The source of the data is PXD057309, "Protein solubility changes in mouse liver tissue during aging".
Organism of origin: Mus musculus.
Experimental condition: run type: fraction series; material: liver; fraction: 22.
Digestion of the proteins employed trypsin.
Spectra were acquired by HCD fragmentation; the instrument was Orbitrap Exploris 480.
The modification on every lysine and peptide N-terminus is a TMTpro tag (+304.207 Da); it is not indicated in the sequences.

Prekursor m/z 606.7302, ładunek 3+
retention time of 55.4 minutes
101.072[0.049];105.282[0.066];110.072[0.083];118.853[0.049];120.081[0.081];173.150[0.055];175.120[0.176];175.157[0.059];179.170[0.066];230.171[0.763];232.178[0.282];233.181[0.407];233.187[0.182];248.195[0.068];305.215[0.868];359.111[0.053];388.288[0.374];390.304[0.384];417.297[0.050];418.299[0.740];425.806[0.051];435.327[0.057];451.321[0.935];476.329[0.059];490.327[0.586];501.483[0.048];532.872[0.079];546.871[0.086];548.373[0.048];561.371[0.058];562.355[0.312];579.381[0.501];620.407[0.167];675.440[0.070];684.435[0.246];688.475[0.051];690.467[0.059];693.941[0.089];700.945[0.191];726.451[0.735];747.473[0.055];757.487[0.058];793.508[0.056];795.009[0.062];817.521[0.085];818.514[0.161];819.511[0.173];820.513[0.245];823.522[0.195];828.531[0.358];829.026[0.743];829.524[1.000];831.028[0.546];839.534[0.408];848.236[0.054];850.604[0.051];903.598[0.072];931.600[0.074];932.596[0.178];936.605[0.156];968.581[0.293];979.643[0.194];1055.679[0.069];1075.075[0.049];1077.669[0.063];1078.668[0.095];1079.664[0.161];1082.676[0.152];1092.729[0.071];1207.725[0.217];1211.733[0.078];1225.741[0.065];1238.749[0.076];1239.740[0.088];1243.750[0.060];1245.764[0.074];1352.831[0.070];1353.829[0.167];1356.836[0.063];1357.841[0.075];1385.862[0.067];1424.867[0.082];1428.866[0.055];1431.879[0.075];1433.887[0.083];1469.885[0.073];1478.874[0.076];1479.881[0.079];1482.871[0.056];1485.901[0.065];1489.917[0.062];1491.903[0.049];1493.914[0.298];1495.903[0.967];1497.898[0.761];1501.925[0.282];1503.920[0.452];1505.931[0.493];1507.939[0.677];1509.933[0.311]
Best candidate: IKELFQK
Match confidence: 99%
Not ruled out: none
Modified residues: only the fixed ones
Chemical formula: C67[13C]21H147N13[15N]6O20
Calculated mass: 1817.1596 Da
Precursor mass error: +5.0 ppm
Matched intensity: 33%
Cleavages seen: 6 of 6
Protein: Transmembrane 7 superfamily member 3 (Tm7sf3, Q9CRG1)
Location: 547-553
Organism: Mus musculus
Order not shown by the fragments: none
Peak annotations: {"451.321": "y_1", "305.215": "whole tag", "418.299": "b_1", "726.451": "y_3", "490.327": "b_3(2+)", "579.381": "y_2", "839.534": "y_4", "390.304": "a_1", "562.355": "y_2-17", "968.581": "y_5", "684.435": "b_6(2+)", "979.643": "b_3", "700.945": "y_6(2+)", "620.407": "b_5(2+)", "546.871": "b_4(2+)", "120.081": "immonium F", "1092.729": "b_4", "675.440": "KEL internal", "561.371": "y_2-18", "850.604": "b_2", "425.806": "b_2(2+)", "101.072": "immonium Q"}